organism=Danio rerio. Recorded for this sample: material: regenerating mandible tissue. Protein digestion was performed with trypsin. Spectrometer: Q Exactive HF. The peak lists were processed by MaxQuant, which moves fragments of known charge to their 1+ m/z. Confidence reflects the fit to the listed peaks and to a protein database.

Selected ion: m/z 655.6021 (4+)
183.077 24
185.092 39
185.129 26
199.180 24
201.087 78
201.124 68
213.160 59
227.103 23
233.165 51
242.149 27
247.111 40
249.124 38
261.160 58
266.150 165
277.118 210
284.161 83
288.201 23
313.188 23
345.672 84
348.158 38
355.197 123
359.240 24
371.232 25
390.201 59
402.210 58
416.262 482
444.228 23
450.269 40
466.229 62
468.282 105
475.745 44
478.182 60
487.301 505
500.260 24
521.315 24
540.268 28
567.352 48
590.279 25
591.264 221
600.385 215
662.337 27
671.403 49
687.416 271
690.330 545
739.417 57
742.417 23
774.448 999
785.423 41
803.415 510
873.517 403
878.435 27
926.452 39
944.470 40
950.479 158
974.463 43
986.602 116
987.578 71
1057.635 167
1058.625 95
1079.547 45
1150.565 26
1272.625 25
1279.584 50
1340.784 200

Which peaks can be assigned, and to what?
288.201 is y2 +LR, 359.240 is y3 +A, 416.262 is y4 +G, 487.301 is y5 +A, 600.385 is y6 +L, 687.416 is y7 +S, 774.448 is y8 +S, 873.517 is y9 +V, 986.602 is y10 +L, 1057.635 is y11 +A, 1340.784 is y14 +PSV, 247.111 is b2 +M[Oxidation]V, 478.182 is b4 +AC[Carbamidomethyl], 591.264 is b5 +I, 690.330 is b6 +V, 803.415 is b7 +L, 950.479 is b8 +F, 1150.565 is b10 +EA, 739.417 is b7-CH4SO, 662.337 is a6, 183.077 is int EA-H2O, 185.092 is int PS, 185.129 is int AL, 201.087 is int EA, 201.124 is int SL, 213.160 is int IV, 227.103 is int EP, 233.165 is int LF-CO, 242.149 is int LAG, 249.124 is int FE-CO, 261.160 is int LF, 266.150 is int PSV-H2O, 277.118 is int FE, 284.161 is int PSV, 313.188 is int LAGA, 348.158 is int FEA, 355.197 is int PSVA, 371.232 is int SVAL, 390.201 is int LFE, 444.228 is int VAC[Carbamidomethyl]I, 468.282 is int PSVAL, 567.352 is int PSVALV

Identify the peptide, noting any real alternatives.
M[Oxidation]VAC[Carbamidomethyl]IVLFEAEPSVALVSSLAGALR
ID confidence: almost certain

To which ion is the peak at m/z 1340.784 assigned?
The ion y14 gives the peak at m/z 1340.784; it corresponds to the last 14 residues (PSVALVSSLAGALR), charge 1+.

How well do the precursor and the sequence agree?
Expected m/z 655.6026; deviation -0.7 ppm.

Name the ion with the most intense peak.
Ion y8 is the peak at m/z 774.448: the last 8 residues (SSLAGALR), charge 1+.